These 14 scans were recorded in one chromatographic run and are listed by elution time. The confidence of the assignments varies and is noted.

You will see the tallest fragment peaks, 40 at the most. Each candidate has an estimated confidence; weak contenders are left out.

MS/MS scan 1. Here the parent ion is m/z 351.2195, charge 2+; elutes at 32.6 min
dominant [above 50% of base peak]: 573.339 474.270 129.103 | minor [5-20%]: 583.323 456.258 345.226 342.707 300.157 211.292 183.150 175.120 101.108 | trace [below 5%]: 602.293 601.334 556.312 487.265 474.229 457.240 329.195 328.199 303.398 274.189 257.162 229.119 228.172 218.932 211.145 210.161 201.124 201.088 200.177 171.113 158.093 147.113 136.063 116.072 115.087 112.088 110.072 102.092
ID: no reliable match
Precursor neutral mass: 700.424 Da

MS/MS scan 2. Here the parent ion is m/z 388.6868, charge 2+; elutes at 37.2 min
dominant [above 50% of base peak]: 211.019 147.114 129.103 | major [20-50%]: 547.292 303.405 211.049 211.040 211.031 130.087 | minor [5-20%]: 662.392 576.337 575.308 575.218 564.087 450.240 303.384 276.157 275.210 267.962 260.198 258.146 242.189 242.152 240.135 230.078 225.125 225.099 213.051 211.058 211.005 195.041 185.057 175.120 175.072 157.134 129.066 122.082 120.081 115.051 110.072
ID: DNPAMTK
Confidence in the match: 0.60
Precursor neutral mass: 775.359 Da
Peak annotations: 147.114 (y_1 +K) | 450.240 (y_4 +AMT) | 547.292 (y_5 +P) | 230.078 (b_2 +DN) | 129.103 (y_1-H2O) | 130.087 (y_1-NH3) | 213.051 (b_2-NH3)

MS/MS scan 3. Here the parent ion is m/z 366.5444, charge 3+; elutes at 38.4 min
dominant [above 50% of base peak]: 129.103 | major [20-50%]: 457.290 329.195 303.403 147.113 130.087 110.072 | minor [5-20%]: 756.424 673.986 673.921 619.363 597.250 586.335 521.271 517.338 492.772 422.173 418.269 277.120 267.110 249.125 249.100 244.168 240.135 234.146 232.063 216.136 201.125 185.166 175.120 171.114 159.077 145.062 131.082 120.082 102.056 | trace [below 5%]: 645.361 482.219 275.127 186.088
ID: IVEHC(cam)AIKK
Confidence in the match: 0.85
Precursor mass error: +4.6 ppm
Precursor neutral mass: 1096.611 Da
Order taken from the database: V2-E3, C5-K8
Peak annotations: 147.113 (y_1 +K) | 619.363 (y_5) | 756.424 (y_6 +H) | 492.772 (y_8++ +VE) | 240.135 (b_4++) | 129.103 (y_1-H2O) | 130.087 (y_1-NH3) | 185.166 (a_2) | 482.219 (int. HC(cam)AI) | 102.056 (E immonium) | 110.072 (H immonium)

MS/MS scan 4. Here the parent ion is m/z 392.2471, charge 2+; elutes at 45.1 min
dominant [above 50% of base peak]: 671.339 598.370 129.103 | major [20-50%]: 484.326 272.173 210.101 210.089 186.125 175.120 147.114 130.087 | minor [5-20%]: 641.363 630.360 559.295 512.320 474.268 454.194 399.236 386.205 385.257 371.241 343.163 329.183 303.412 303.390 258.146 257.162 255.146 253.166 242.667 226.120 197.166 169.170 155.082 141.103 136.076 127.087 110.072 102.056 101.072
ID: NVGKLPR
Confidence in the match: 0.30
Precursor neutral mass: 782.480 Da
Peak annotations: 175.120 (y_1 +R) | 272.173 (y_2 +P) | 385.257 (y_3 +L) | 399.236 (b_4) | 512.320 (b_5 +L) | 255.146 (y_2-NH3) | 186.125 (a_2) | 371.241 (a_4) | 484.326 (a_5)

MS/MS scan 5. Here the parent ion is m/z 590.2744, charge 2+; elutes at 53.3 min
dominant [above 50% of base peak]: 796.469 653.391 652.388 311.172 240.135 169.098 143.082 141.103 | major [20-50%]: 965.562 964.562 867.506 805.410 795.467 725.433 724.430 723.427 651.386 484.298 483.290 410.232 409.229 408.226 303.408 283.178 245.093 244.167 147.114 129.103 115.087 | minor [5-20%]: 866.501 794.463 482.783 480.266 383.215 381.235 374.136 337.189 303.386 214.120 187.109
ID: unidentified
Precursor neutral mass: 1178.534 Da

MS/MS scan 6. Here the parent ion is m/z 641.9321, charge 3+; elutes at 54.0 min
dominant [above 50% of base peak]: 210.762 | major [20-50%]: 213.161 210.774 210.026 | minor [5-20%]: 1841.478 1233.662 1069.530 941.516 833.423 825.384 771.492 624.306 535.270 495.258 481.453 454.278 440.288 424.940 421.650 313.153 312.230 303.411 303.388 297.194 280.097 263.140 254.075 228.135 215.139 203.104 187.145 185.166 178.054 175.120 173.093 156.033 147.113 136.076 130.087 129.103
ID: no peptide assigned
Precursor neutral mass: 1922.774 Da

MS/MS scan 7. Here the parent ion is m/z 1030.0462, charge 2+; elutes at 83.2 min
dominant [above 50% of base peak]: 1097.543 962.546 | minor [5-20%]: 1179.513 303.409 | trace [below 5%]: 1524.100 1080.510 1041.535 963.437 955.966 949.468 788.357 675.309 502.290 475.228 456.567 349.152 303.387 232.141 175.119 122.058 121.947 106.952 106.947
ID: no reliable match
Precursor neutral mass: 2058.078 Da

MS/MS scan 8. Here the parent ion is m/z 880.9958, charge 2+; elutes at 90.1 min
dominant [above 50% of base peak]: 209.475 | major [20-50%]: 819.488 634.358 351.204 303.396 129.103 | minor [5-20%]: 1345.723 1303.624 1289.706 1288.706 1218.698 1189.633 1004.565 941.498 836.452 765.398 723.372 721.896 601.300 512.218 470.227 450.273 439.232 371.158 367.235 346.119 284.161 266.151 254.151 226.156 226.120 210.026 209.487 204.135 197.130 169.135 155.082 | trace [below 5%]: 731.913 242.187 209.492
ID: no reliable match
Precursor neutral mass: 1759.977 Da

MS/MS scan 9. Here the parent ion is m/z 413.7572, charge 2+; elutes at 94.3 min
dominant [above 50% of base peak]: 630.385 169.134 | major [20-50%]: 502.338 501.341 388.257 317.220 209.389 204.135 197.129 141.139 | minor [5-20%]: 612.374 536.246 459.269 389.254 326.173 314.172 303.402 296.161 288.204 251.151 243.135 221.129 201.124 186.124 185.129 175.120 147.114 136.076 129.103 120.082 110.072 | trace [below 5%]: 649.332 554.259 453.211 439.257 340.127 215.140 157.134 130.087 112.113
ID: not identified
Precursor neutral mass: 825.500 Da

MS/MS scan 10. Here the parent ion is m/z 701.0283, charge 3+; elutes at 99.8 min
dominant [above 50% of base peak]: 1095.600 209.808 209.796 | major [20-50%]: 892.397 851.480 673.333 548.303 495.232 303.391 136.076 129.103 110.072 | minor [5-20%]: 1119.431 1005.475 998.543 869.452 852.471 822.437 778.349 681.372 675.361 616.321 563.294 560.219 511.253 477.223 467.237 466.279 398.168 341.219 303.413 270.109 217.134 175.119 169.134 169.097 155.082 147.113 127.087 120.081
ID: no reliable match
Precursor neutral mass: 2100.063 Da

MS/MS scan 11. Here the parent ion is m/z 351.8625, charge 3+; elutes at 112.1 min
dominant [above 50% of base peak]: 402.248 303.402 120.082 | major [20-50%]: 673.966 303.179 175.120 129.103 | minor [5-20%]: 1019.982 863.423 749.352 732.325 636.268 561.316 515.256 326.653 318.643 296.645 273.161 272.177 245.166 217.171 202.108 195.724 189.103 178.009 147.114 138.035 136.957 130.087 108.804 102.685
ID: no reliable match
Precursor neutral mass: 1052.566 Da

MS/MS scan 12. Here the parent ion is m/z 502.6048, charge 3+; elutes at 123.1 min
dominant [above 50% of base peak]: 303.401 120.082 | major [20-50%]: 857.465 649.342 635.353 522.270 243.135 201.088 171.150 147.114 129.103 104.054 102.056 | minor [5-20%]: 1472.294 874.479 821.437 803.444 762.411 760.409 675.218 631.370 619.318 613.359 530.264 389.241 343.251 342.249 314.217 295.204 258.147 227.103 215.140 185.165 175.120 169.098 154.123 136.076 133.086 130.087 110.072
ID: FKIEMPEELLEK
Confidence in the match: 0.90
Precursor mass error: +5.2 ppm
Precursor neutral mass: 1504.793 Da
Order taken from the database: F1-M5, E8-L9, L10-E11
Peak annotations: 147.114 (y_1 +K) | 389.241 (y_3 +LE) | 631.370 (y_5 +EL) | 760.409 (y_6 +E) | 857.465 (y_7 +P) | 649.342 (b_5) | 129.103 (y_1-H2O) | 130.087 (y_1-NH3) | 258.147 (y_2-H2O) | 613.359 (y_5-H2O) | 102.056 (E immonium) | 104.054 (M immonium) | 120.082 (F immonium)

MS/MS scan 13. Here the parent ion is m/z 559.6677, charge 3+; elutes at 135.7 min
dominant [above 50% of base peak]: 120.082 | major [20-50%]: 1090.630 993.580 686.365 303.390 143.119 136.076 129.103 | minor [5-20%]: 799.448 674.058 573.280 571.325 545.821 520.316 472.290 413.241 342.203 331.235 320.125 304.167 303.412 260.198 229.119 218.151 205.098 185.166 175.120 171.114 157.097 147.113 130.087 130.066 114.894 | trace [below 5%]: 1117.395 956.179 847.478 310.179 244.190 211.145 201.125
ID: GLFGVLPPFTKPLYK
Confidence in the match: 0.90
Precursor mass error: +6.6 ppm
Precursor neutral mass: 1675.981 Da
Order taken from the database: G1-L2, F3-L6, P8-K11, P12-L13
Peak annotations: 147.113 (y_1 +K) | 310.179 (y_2 +Y) | 520.316 (y_4 +PL) | 993.580 (y_8) | 1090.630 (y_9 +P) | 545.821 (y_9++) | 171.114 (b_2 +GL) | 129.103 (y_1-H2O) | 130.087 (y_1-NH3) | 143.119 (a_2) | 157.097 (int. GV) | 205.098 (int. FG) | 211.145 (int. LP) | 304.167 (int. FGV) | 571.325 (int. PPFTK) | 120.082 (F immonium) | 136.076 (Y immonium)

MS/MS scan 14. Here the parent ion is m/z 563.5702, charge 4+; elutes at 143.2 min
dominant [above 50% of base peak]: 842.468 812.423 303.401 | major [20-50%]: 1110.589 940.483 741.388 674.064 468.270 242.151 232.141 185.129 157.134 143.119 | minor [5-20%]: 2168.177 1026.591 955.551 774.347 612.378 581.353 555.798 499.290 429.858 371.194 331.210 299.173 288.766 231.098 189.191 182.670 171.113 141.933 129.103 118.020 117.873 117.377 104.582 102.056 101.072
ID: KLSLLNTGQVSSAVKC(cam)AAYLK
Confidence in the match: 0.60
Precursor neutral mass: 2250.252 Da
Peak annotations: 1110.589 (y_10) | 555.798 (y_10++) | 741.388 (y_14++) | 955.551 (b_9) | 129.103 (y_1-H2O) | 101.072 (Q immonium)

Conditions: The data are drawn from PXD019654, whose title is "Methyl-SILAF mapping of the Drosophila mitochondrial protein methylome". Origin (species): Drosophila melanogaster. Protein digestion was performed with trypsin. The fragments were produced by HCD.